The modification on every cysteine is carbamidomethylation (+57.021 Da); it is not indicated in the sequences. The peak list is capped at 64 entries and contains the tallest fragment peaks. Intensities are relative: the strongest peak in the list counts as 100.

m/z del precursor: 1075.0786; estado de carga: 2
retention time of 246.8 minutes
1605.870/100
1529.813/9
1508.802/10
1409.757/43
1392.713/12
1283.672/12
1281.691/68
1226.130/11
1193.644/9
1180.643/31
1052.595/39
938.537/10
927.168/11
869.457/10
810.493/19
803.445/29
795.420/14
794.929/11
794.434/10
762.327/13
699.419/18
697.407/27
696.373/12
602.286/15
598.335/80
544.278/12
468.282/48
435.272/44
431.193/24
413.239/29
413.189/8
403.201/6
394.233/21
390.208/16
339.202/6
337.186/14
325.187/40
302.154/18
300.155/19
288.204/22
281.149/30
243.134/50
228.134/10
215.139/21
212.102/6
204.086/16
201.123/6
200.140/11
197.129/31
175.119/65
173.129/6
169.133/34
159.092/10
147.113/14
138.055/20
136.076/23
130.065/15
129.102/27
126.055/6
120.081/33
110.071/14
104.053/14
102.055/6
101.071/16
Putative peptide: LELGMPVQTQNQLVYFIR
Conf.: confident
PTMs: none
Molecular formula: C98H157N25O27S
Calculated mass: 2148.1401 Da
Precursor error: +1.2 ppm
Matched intensity: 71%
Cleavages seen: 15 of 17
Protein: Dynein axonemal heavy chain 2 (DNAH2, Q9P225)
Residues whose order the peaks leave open: L1-E2, L3-G4
Fragment annotation:
1605.870/100 (y13)
1529.813/9 (unassigned)
1508.802/10 (y12)
1409.757/43 (y11)
1392.713/12 (y11-NH3)
1283.672/12 (unassigned)
1281.691/68 (y10)
1226.130/11 (unassigned)
1193.644/9 (unassigned)
1180.643/31 (y9)
1052.595/39 (y8)
938.537/10 (y7)
927.168/11 (unassigned)
869.457/10 (unassigned)
810.493/19 (y6)
803.445/29 (y13++)
795.420/14 (unassigned)
794.929/11 (y13-NH3++)
794.434/10 (y13-H2O++)
762.327/13 (unassigned)
699.419/18 (unassigned)
697.407/27 (y5)
696.373/12 (y11-H2O++)
602.286/15 (unassigned)
598.335/80 (y4)
544.278/12 (b5)
468.282/48 (unassigned)
435.272/44 (y3)
431.193/24 (int. ELGM)
413.239/29 (b4)
413.189/8 (unassigned)
403.201/6 (unassigned)
394.233/21 (unassigned)
390.208/16 (unassigned)
339.202/6 (unassigned)
337.186/14 (unassigned)
325.187/40 (int. PVQ)
302.154/18 (int. LGM)
300.155/19 (int. ELG)
288.204/22 (y2)
281.149/30 (unassigned)
243.134/50 (b2)
228.134/10 (int. VQ)
215.139/21 (a2)
212.102/6 (unassigned)
204.086/16 (unassigned)
201.123/6 (unassigned)
200.140/11 (int. VQ-CO)
197.129/31 (int. PV)
175.119/65 (y1)
173.129/6 (unassigned)
169.133/34 (int. PV-CO)
159.092/10 (unassigned)
147.113/14 (unassigned)
138.055/20 (unassigned)
136.076/23 (imm Y)
130.065/15 (unassigned)
129.102/27 (unassigned)
126.055/6 (unassigned)
120.081/33 (imm F)
110.071/14 (unassigned)
104.053/14 (imm M)
102.055/6 (imm E)
101.071/16 (imm Q)

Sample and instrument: The sample originates from Homo sapiens. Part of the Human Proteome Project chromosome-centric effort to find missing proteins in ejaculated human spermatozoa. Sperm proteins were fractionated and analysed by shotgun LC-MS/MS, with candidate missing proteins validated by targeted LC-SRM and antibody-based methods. Recorded for this sample: material: ejaculated spermatozoa. Enzymatic digestion was performed using trypsin. Fragmentation was done with HCD.